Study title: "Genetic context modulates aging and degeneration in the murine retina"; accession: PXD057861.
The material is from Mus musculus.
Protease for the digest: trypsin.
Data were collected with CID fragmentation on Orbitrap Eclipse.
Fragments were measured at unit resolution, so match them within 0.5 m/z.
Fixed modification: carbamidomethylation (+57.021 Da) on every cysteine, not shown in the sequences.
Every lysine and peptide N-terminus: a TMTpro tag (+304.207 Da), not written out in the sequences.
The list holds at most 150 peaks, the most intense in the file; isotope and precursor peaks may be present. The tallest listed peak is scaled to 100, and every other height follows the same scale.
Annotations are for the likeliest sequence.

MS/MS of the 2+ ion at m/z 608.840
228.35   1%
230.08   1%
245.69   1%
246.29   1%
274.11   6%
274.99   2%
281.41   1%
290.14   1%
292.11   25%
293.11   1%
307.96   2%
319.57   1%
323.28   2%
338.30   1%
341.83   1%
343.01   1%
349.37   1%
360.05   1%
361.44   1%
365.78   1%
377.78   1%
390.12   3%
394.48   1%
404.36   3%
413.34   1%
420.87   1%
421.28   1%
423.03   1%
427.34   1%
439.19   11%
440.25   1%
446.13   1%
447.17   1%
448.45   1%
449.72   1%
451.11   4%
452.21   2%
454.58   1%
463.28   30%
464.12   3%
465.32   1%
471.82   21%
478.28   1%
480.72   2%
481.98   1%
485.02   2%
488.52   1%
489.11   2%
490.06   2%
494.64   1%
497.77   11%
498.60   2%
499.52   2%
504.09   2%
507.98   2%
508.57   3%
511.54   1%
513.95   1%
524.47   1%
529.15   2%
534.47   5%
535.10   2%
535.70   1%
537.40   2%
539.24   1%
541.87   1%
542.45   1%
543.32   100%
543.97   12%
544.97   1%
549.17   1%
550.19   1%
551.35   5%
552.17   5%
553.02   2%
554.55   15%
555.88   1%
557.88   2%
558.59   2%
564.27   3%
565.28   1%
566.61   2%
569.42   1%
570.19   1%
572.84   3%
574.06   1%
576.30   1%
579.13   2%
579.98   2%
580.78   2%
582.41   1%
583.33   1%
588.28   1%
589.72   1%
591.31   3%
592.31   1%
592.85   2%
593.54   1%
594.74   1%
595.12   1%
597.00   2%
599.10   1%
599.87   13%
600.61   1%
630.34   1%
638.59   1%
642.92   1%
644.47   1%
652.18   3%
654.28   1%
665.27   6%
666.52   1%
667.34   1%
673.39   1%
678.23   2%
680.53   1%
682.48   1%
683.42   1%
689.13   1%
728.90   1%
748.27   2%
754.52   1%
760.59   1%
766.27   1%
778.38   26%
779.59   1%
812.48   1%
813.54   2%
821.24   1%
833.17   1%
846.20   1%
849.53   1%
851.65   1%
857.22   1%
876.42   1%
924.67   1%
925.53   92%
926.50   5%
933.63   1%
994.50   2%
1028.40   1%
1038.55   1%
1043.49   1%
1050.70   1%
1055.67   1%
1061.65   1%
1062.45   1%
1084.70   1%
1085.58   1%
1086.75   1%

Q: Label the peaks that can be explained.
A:
- y2 +CL, 292.11
- y3 +F, 439.19
- y4 +L, 552.17
- b1 +V, 404.36
- b2 +F, 551.35
- b3 +N, 665.27
- b4 +L, 778.38
- b5 +F, 925.53
- y2-18, 274.11
- p-18^2, 599.87
- y3+i, 440.25
- y4+i, 553.02
- b5+i, 926.50

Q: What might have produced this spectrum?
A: VFNLFCL (confidence 0.99)

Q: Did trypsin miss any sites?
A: Zero.

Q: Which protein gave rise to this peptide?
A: Heterogeneous nuclear ribonucleoprotein L-like (Hnrnpll, Q921F4), residues 401 to 407.

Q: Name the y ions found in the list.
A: y2, y3 and y4.

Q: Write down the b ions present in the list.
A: b1, b2, b3, b4 and b5.